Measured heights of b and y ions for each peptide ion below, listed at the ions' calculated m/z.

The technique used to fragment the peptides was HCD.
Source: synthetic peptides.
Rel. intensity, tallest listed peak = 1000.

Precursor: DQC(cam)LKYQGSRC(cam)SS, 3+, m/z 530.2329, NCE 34
106.050[103] [y1]|193.082[42] [y2]|244.093[489] [b2]|298.626[5] [y5 2+]|323.155[4] [b5 2+]|
327.137[18] [y6 2+]|353.113[30] [y3]|391.167[40] [y7 2+]|404.123[157] [b3]|404.687[14] [b6 2+]|
472.698[34] [y8 2+]|509.214[56] [y4]|517.208[29] [b4]|536.746[467] [y9 2+]|593.288[319] [y10 2+]|
596.246[113] [y5]|618.793[11] [b10 2+]|645.302[7] [b5]|653.267[676] [y6]|673.303[1000] [y11 2+]|
698.808[8] [b11 2+]|742.324[61] [b12 2+]|781.326[234] [y7]|808.366[23] [b6]|944.389[315] [y8]|
1072.484[67] [y9]

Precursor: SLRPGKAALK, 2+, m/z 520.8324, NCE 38
147.113[1000] [y1]|201.123[122] [b2]|260.197[295] [y2]|331.234[91] [y3]|355.719[177] [b7 2+]|
357.224[309] [b3]|391.238[224] [b8 2+]|639.394[205] [b6]|710.431[142] [b7]|781.468[481] [b8]|
894.552[244] [b9]

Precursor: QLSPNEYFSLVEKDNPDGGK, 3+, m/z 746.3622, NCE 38
147.113[487] [y1]|204.134[209] [y2]|242.150[332] [b2]|261.156[988] [y3]|329.182[129] [b3]|
376.183[153] [y4]|473.235[1000] [y5]|587.278[579] [y6]|669.320[91] [b6]|702.305[477] [y7]|
768.391[109] [b13 2+]|830.400[508] [y8]|959.443[462] [y9]|1058.511[363] [y10]|1171.595[126] [y11]|
1258.627[339] [y12]|1405.696[146] [y13]|1407.679[116] [b12]